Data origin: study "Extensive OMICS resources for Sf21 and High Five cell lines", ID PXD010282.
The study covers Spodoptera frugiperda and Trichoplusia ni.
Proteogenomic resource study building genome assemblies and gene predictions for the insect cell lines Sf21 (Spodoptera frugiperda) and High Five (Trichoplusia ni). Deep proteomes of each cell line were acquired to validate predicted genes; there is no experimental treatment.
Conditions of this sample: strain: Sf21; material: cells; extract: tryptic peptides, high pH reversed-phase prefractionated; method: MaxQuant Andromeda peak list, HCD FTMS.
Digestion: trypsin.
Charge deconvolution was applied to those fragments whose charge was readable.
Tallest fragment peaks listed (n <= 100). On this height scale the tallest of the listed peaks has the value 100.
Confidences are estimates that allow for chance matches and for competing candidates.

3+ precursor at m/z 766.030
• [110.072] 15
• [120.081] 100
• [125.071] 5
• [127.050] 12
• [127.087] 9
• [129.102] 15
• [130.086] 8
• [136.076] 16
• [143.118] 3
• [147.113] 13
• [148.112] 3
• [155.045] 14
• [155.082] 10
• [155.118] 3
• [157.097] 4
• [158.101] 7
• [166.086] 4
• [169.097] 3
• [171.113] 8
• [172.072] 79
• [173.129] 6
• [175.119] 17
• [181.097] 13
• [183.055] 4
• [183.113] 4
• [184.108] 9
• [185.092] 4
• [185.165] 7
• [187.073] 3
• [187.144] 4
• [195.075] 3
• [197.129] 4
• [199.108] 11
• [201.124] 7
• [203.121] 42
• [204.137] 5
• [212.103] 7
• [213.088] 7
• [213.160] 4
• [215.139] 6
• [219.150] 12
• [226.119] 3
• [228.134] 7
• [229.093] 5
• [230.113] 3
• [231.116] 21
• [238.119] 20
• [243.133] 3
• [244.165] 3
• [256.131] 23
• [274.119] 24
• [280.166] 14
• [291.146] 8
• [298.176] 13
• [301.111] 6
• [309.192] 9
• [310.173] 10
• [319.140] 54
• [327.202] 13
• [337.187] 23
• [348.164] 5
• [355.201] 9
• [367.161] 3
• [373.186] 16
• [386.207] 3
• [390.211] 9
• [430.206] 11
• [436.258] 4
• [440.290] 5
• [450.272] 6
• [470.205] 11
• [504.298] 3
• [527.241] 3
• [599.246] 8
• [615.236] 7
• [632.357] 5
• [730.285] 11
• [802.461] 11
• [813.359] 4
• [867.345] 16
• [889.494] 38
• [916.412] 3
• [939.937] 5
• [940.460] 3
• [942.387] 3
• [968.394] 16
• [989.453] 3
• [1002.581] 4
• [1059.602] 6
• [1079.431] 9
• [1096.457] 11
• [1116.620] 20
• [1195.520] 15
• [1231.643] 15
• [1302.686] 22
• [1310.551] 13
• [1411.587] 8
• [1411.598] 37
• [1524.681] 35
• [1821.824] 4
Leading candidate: GNFVGPTVITDVQTHMEC(cam)YK, 0.99
PTMs: carbamidomethylation on C18 | Calculated mass: 2295.0664 Da | Matched intensity: 59% | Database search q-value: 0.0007 | Source protein: Probable methylmalonate-semialdehyde/malonate-semialdehyde dehydrogenase [acylating], mitochondrial (LOC118267546, A0A9R0DNF1) | Protein's organism: Spodoptera frugiperda | Order not fixed by the main ion series: G1-N2, P6-V8
Ion assignments:
imm. H	110.072
imm. F	120.081
int GP-CO	127.087
y1-H2O	129.102
y1-NH3	130.086
imm. Y	136.076
y1	147.113
b2-NH3	155.045
int GP	155.082
int VG	157.097
int PT-CO	171.113
b2	172.072
int TV-CO	173.129
int PT-H2O	181.097
int TV-H2O	183.113
int VI-CO	185.165
int IT-CO	187.144
int IT-H2O	197.129
int PT	199.108
int TV	201.124
int QT-H2O	212.103
int VI	213.160
int IT	215.139
int VQ	228.134
int QT	230.113
int GPT-H2O	238.119
int GPT	256.131
int PTV-H2O	280.166
a3	291.146
int PTV	298.176
y2	310.173
b3	319.140
y3	470.205
y4	599.246
y5	730.285
y6	867.345
y16^2+	939.937
y7	968.394
y8-NH3	1079.431
y8	1096.457
y9	1195.520
y10	1310.551
y11	1411.598
y12	1524.681
y15	1821.824